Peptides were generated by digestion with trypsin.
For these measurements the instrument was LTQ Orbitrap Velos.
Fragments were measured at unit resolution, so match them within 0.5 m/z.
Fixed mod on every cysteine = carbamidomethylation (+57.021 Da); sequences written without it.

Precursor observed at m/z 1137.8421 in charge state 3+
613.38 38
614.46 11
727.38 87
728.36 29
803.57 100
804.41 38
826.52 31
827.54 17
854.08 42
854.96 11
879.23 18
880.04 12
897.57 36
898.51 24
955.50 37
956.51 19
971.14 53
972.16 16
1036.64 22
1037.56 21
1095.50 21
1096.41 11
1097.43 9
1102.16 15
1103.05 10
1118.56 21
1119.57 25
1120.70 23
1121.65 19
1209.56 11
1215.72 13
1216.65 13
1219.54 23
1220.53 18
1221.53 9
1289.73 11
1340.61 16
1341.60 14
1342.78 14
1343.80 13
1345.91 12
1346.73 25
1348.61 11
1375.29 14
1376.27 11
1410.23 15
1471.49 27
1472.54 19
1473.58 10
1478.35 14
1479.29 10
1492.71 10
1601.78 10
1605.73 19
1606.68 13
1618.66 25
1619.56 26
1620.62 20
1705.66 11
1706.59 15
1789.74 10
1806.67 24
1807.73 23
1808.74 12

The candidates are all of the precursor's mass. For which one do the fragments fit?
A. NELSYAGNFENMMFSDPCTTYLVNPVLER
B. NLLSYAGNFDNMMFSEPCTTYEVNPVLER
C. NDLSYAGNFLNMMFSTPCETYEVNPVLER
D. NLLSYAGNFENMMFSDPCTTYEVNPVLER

Which one? C, NDLSYAGNFLNMMFSTPCETYEVNPVLER. Totals of matched b and y ions: 5 for A, 23 for B, 25 for C and 11 for D.

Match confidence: confident
Peak assignments:
803.57,y13^2
727.38,y6
971.14,y16^2
854.08,y14^2
613.38,y5
955.50,y8
897.57,y15^2
826.52,y7
728.36,y6 isotope
1471.49,b13
1619.56,b14 isotope
1618.66,b14
1806.67,b16
1807.73,b16 isotope
1219.54,y10
1036.64,y17^2
1095.50,b10
1118.56,y9
956.51,y8 isotope
1472.54,b13 isotope
1605.73,y13
1220.53,y10 isotope
827.54,y7 isotope
1340.61,b12
1410.23,y24^2
1102.16,y18^2
1341.60,b12 isotope
1215.72,y20^2
1606.68,y13 isotope
1096.41,b10 isotope
1348.61,y11
1705.66,b15
614.46,y5 isotope
1209.56,b11
1789.74,b16-NH3